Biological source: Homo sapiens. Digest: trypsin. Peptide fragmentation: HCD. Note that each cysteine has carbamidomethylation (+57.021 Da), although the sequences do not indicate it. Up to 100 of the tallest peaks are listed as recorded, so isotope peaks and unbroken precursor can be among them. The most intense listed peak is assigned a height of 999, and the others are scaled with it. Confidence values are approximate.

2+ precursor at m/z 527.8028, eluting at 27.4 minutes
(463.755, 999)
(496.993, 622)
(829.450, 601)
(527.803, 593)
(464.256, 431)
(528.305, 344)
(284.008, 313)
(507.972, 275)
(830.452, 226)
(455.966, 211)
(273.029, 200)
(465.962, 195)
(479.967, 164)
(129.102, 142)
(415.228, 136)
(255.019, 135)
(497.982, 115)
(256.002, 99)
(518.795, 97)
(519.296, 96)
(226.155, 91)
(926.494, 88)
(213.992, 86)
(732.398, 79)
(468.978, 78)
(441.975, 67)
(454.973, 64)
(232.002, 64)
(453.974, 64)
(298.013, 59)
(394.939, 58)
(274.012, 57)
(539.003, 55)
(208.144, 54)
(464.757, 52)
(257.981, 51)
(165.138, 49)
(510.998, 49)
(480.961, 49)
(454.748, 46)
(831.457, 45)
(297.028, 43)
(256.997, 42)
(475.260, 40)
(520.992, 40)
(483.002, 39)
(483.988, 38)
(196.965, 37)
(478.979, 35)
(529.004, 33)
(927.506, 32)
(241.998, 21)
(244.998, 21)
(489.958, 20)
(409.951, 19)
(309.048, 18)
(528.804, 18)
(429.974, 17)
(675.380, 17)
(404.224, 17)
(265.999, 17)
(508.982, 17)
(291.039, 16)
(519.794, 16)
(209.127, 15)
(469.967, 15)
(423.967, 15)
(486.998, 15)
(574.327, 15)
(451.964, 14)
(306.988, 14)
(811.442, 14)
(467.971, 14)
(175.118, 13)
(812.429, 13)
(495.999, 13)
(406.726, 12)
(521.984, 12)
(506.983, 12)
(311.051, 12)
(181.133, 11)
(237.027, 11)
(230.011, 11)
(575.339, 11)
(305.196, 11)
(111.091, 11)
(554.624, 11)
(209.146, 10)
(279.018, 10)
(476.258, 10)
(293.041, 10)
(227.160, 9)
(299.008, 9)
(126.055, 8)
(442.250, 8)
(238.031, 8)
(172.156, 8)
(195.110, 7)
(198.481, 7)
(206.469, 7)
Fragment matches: 175.118: y1 | 208.144: b2-H2O | 209.127: b2-NH3 | 209.146: b2-H2O M+1 | 226.155: b2 | 227.160: b2 M+1 | 305.196: b3-H2O | 404.224: y4 | 415.228: y9(2+) | 454.748: y10-H2O(2+) | 463.755: y10(2+) | 464.256: y10(2+) M+1 | 464.757: y10(2+) M+2 | 475.260: y5 | 518.795: precursor-H2O(2+) | 519.296: precursor-H2O(2+) M+1 | 519.794: precursor-H2O(2+) M+2 | 527.803: precursor(2+) | 528.305: precursor(2+) M+1 | 528.804: precursor(2+) M+2 | 574.327: y6 | 675.380: y7 | 732.398: y8 | 811.442: y9-H2O | 812.429: y9-NH3 | 829.450: y9 | 830.452: y9 M+1 | 831.457: y9 M+2 | 926.494: y10
Sequence: KPPGTVAGTAR - 99%
Modifications: none
Chemical formula: C45H79N15O14
Monoisotopic mass: 1053.5931 Da
Precursor error: -1.9 ppm
Share of listed intensity explained: 50%
Bond coverage: 8 of 10
Protein's organism: Homo sapiens
Order not fixed by the main ion series: G8-A10